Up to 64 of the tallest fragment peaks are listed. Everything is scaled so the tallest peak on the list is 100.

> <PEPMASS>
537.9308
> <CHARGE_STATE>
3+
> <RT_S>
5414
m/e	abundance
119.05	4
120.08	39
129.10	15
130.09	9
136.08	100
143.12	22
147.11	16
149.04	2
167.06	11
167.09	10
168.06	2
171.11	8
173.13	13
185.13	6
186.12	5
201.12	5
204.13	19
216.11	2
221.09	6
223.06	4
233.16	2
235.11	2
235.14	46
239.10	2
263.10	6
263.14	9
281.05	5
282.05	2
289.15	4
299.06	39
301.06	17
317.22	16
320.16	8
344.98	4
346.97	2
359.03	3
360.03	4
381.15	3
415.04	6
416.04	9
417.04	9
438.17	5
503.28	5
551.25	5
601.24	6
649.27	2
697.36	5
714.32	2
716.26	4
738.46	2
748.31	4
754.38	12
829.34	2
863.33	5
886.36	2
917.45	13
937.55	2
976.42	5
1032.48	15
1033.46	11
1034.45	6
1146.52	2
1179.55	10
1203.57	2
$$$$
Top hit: VYGLFDYGH[Carbamidomethyl]ADLGK (90%)
Elemental formula: C75H106N18O22 | Calculated monoisotopic mass: 1610.7729 Da | Precursor mass error: -1.4 ppm | Matched intensity: 64% | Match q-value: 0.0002 | Precursor neutral mass: 1610.771 Da
Identified fragments: immonium Y at 136.08, a2 at 235.14, immonium F at 120.08, GL-CO internal at 143.12, y2 at 204.13, y1 at 147.11, y3 at 317.22, y9 at 1032.48, y1-H2O at 129.10, y8 at 917.45, y7 at 754.38, y10 at 1179.55, b2 at 263.14, y1-NH3 at 130.09, GL internal at 171.11, b3 at 320.16, FD internal at 263.10, YG internal at 221.09, y5 at 503.28, y6 at 697.36, y2-H2O at 186.12, GH[Carbamidomethyl]AD internal at 438.17, H[Carbamidomethyl]AD internal at 381.15, FD-CO internal at 235.11

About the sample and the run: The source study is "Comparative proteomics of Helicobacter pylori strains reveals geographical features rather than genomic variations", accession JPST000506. Experimental condition: organism: Helicobacter pylori. Peptides were produced with trypsin as the protease.